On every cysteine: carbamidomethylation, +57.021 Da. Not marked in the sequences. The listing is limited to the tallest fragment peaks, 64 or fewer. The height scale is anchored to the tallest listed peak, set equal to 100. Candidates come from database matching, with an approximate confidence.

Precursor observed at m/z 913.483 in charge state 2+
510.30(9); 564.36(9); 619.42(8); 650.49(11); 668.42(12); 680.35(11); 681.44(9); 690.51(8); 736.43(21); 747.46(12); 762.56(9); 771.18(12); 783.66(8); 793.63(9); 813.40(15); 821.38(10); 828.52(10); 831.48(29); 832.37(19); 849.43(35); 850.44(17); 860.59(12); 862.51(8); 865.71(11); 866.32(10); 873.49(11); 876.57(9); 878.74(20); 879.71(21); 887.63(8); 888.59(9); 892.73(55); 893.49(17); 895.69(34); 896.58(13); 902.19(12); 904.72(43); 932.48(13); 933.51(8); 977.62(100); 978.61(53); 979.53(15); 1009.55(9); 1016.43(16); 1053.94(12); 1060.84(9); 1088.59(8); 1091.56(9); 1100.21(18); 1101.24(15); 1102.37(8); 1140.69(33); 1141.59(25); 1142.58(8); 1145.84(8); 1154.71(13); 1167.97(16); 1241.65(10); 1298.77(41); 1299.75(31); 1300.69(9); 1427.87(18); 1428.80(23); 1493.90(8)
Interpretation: EGVIEGTYPSIFTVSVK
Match probability: 99%
Elemental formula: C84H132N18O27
Theoretical neutral mass: 1824.9509 Da
Intensity explained: 47%
Cleavages seen: 9 of 16
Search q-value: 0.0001
Protein: ABC transporter permease (B2M23_00925, A0AAC9W1P0)
Position in protein: 39-55
Precursor neutral mass: 1824.951 Da
Interpreted peaks:
| m/z | ion |
|---|---|
| 977.62 | y9 |
| 978.61 | y9 13C |
| 904.72 | precursor-H2O^2+ |
| 1298.77 | y12 |
| 849.43 | b8 |
| 1140.69 | y10 |
| 1299.75 | y12 13C |
| 831.48 | b8-H2O |
| 1141.59 | y10 13C |
| 832.37 | b8-H2O 13C |
| 1427.87 | y13 |
| 850.44 | b8 13C |
| 668.42 | b7-H2O |
| 771.18 | y14^2+ |
| 680.35 | y6 |
| 1241.65 | y11 |
| 793.63 | y7 |
| 510.30 | b5-H2O |
| 1493.90 | b14 |
| 862.51 | y8-H2O |

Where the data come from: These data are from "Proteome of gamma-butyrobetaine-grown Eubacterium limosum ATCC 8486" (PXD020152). The biological material was derived from Eubacterium limosum. Conditions of this sample: strain: ATCC 8486; genome: CP019962.1; material: cells; treatment: gamma-butyrobetaine as growth substrate; dose: 50 mM; medium: defined anaerobic low salt medium. Digest: trypsin. For these measurements the instrument was Orbitrap Fusion. Fragment m/z values are accurate only to about 0.5.